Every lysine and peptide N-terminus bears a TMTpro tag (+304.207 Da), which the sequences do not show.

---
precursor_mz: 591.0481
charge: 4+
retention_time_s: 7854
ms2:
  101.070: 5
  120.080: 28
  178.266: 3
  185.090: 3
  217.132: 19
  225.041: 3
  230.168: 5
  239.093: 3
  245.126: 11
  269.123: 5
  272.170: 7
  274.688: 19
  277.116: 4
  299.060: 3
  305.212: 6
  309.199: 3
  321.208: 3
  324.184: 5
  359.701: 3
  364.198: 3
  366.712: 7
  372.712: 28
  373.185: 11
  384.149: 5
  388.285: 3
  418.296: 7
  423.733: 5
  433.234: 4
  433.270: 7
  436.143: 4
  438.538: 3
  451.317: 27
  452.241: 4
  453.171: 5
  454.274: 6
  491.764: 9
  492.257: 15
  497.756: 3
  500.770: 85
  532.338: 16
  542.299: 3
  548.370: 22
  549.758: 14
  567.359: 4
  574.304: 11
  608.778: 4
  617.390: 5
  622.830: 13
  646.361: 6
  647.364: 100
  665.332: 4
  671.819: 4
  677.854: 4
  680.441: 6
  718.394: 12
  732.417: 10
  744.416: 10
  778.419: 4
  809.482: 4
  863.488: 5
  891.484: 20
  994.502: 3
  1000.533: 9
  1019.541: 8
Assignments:
| m/z | ion |
|---|---|
| 451.317 | y1 |
| 548.370 | y2 |
| 274.688 | y2++ |
| 549.758 | y7++ |
| 671.819 | y9++ |
| 418.296 | b1 |
| 532.338 | b2 |
| 647.364 | b3 |
| 744.416 | b4 |
| 891.484 | b5 |
| 1019.541 | b6 |
| 617.390 | y3-H3PO4 |
| 309.199 | y3-H3PO4++ |
| 732.417 | y4-H3PO4 |
| 366.712 | y4-H3PO4++ |
| 423.733 | y5-H3PO4++ |
| 452.241 | y6-H3PO4++ |
| 1000.533 | y7-H3PO4 |
| 500.770 | y7-H3PO4++ |
| 574.304 | y8-H3PO4++ |
| 622.830 | y9-H3PO4++ |
| 863.488 | a5 |
| 217.132 | internal PF-CO |
| 245.126 | internal PF |
| 269.123 | internal PGN |
| 373.185 | internal PFQ |
| 384.149 | internal PGND |
| 101.070 | Q immonium |
| 120.080 | F immonium |
| 305.212 | whole tag |
Best candidate: LNDPFQPFPGNDS[+79.9663]PK [99%]
Chemical formula: C92[13C]14H160N21[15N]4O33P | Calculated mass: 2360.1699 Da | Error: -2.8 ppm | Share of listed intensity explained: 73% | Bond coverage: 9 of 14 | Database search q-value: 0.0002 | Measured neutral mass: 2360.163 Da | Order not fixed by the main ion series: P7-F8, P9-S13

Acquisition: Recorded for this sample: fraction: 5. Enzymatic digestion was performed using trypsin. Ions fragmented via HCD.